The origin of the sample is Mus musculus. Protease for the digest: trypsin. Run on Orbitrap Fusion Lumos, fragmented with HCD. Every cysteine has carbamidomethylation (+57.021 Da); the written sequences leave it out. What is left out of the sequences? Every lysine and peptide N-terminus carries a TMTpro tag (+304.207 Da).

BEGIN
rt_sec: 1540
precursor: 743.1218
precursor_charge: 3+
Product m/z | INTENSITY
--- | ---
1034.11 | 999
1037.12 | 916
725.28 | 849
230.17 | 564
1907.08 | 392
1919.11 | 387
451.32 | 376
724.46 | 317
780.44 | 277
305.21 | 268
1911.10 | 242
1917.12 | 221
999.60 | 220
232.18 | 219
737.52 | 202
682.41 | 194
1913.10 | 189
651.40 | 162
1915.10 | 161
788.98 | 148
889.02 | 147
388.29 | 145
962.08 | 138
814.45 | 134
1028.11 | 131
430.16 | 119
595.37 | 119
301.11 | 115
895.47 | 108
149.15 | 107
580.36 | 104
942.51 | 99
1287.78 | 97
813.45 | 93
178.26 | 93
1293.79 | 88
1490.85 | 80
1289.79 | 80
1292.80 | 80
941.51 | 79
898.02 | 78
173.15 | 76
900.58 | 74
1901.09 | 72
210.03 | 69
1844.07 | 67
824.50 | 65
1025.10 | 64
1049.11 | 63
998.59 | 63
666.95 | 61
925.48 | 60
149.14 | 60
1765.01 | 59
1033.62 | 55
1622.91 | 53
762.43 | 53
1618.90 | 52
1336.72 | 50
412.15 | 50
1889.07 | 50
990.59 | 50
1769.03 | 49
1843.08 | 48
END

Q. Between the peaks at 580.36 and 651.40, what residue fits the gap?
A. Observed 71.04, residue mass 71.04, matched to alanine (A).

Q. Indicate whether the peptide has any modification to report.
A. No.

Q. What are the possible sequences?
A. KYKDEAEK
Confidence: 99%

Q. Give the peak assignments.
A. y1 (451.32) | y2 (580.36) | y3 (651.40) | y4 (780.44) | y5 (895.47) | y7 (1490.85) | b1 (737.52) | b2 (900.58) | b3^2+ (666.95) | b4^2+ (724.46) | b5^2+ (788.98) | b6^2+ (824.50) | b7^2+ (889.02) | y4-18 (762.43) | whole tag (305.21)

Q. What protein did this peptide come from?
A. Nebulette (Nebl, B7ZCI2), residues 559 to 566.

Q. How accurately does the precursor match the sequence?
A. The theoretical value, m/z 743.1195, yields a relative error of +3.1 ppm.

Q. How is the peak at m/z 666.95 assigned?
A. Ion b3^2+ is the peak at m/z 666.95: the first 3 residues (KYK), charge 2+.

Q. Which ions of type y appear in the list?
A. y1, y2, y3, y4, y5 and y7.